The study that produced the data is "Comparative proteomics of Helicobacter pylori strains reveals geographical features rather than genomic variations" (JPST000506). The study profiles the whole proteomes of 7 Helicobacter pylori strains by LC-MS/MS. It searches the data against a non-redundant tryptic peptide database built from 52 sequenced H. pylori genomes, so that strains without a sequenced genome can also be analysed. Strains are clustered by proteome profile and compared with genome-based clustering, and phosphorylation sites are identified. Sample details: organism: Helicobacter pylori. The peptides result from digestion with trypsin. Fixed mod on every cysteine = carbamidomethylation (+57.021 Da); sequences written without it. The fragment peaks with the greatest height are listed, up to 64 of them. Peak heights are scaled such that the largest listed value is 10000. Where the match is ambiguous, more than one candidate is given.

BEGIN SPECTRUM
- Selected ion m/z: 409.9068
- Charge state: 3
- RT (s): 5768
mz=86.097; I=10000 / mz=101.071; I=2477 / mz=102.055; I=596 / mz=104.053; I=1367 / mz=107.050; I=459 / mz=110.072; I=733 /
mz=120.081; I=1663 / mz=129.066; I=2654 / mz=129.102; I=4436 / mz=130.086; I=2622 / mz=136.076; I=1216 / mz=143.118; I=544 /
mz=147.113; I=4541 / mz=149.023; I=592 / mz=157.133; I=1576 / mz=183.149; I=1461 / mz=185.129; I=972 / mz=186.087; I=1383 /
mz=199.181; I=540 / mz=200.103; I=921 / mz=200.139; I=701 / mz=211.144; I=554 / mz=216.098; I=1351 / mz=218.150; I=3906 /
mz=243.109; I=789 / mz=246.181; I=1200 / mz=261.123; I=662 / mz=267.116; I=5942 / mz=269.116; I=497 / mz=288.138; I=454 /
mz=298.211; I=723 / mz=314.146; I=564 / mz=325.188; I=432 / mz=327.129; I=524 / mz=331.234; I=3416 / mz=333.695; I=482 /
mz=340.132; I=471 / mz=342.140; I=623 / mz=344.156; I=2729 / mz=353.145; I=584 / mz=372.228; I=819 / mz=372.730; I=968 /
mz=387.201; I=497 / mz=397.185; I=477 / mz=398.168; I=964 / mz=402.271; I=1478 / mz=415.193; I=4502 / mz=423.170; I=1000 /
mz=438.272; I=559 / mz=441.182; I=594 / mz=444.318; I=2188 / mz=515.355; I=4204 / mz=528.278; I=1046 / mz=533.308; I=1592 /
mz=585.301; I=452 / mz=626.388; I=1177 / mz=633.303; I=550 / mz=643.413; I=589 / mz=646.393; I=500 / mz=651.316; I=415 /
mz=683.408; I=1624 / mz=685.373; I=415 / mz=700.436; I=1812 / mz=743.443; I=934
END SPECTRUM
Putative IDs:
1. TNQALGQALLAK (0.55)
2. TNQALGQAILAK (0.40)
Marked peaks for the first candidate: 86.097 = immonium L/I, 101.071 = immonium Q, 129.102 = y1-H2O+, 130.086 = y1-NH3+, 147.113 = y1+, 157.133 = int(AL-CO), 185.129 = int(AL), 186.087 = int(GQ), 200.103 = int(QA), 200.139 = y2-H2O+, 216.098 = b2+, 218.150 = y2+, 243.109 = int(NQ), 298.211 = int(ALL), 314.146 = int(NQA), 327.129 = b3-NH3+, 331.234 = y3+, 344.156 = b3+, 387.201 = a4+, 397.185 = b4-H2O+, 398.168 = b4-NH3+, 415.193 = b4+, 444.318 = y4+, 515.355 = y5+, 528.278 = b5+, 585.301 = b6+, 626.388 = y6-NH3+, 643.413 = y6+, 683.408 = y7-NH3+, 700.436 = y7+